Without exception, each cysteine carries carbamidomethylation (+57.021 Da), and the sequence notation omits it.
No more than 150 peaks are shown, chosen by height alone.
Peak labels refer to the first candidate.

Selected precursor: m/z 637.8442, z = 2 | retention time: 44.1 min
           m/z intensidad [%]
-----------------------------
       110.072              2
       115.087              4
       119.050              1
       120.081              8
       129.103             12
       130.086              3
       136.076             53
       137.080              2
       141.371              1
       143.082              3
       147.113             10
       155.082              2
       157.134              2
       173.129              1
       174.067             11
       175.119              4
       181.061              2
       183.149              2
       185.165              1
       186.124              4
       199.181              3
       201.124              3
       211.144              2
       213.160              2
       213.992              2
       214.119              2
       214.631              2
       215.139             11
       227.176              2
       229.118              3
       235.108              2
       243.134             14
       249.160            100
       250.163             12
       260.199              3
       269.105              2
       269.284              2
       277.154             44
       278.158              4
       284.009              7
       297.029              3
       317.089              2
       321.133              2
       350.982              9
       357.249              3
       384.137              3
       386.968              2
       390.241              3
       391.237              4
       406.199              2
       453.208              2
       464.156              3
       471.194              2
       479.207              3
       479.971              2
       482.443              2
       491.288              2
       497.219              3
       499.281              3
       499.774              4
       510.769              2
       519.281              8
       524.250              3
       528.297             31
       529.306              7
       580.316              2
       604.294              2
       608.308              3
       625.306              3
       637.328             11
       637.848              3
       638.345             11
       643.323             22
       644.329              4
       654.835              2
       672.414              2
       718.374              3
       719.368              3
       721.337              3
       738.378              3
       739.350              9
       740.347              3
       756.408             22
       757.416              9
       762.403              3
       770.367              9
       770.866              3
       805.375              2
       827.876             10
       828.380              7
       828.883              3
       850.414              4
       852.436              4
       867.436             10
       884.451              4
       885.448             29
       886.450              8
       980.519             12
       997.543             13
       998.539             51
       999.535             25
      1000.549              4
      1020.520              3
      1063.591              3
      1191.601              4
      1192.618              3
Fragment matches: 110.072 immonium H | 129.103 y1-H2O+ | 130.086 y1-NH3+ | 136.076 immonium Y | 137.080 immonium Y isotope | 147.113 y1+ | 199.181 int. II-CO | 201.124 int. LN[+0.9840]-CO | 215.139 int. IE-CO | 227.176 int. II | 229.118 int. LN[+0.9840] | 243.134 int. IE | 249.160 a2+ | 250.163 a2+ isotope | 260.199 y2+ | 269.105 int. HM | 277.154 b2+ | 278.158 b2+ isotope | 390.241 b3+ | 391.237 y3+ | 491.288 a4+ | 497.219 int. LN[+0.9840]HM | 499.774 y8++ | 519.281 b4+ | 528.297 y4+ | 637.848 prec++ | 643.323 y5+ | 644.329 y5+ isotope | 756.408 y6+ | 757.416 y6+ isotope | 884.451 b7+ | 885.448 y7+ | 886.450 y7+ isotope | 980.519 y8-H2O+ | 998.539 y8+ | 999.535 y8+ isotope
What it could be:
  YIIELN[+0.9840]HMIK | 99%
Modifications: deamidation on N6; Bonds covered: 8 of 9; Taxon: Homo sapiens; Observed mass: 1273.674 Da

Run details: Biological source: Homo sapiens. Proteolytic enzyme: trypsin. Fragmentation used: HCD.